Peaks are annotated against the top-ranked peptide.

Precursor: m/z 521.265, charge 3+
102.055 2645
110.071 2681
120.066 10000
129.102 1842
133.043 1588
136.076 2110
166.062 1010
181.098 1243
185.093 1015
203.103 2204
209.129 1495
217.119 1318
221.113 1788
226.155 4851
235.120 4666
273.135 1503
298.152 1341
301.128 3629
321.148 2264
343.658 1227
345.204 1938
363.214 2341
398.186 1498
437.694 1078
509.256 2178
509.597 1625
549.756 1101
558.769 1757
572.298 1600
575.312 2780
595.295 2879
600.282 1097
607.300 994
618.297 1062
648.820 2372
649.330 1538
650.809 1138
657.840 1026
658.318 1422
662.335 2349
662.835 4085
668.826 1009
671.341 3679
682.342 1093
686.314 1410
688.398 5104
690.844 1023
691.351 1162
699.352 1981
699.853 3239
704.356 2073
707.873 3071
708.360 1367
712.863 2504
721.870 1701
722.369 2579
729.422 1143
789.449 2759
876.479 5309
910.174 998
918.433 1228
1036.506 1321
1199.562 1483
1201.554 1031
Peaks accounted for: 120.066 = y1; 221.113 = y2; 575.312 = y5; 688.398 = y6; 789.449 = y7; 876.479 = y8; 1036.506 = y9; 1199.562 = y10; 600.282 = y10 2+; 668.826 = y11 2+; 226.155 = b2; 363.214 = b3; 686.314 = b5; 343.658 = b5 2+; 437.694 = b7 2+; 572.298 = b9 2+; 671.341 = b11 2+; 721.870 = b12 2+; 102.055 = y1-H2O; 203.103 = y2-H2O; 209.129 = b2-NH3; 345.204 = b3-H2O; 509.256 = b4-NH3; 662.335 = b11-H2O 2+; 662.835 = b11-NH3 2+; 712.863 = b12-H2O 2+; 658.318 = a5; 235.120 = int PH; 273.135 = int HY-CO; 301.128 = int HY; 110.071 = H immonium; 133.043 = C(cam) immonium; 136.076 = Y immonium; 722.369 = b12 2+ M+1
Peptide: KPHYC(+57.02)STLRPTTT (confidence 99%)
Modified residues: carbamidomethylation on C5; Elemental formula: C67H108N20O21S; Matched intensity: 66%; Bonds covered: 10 of 12; Measured neutral mass: 1560.773 Da; Stretches of unproven order: K1-P2, P10-T11

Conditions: Recorded for this sample: run type: standard. The method of fragmentation was HCD. The peptides are synthetic standards.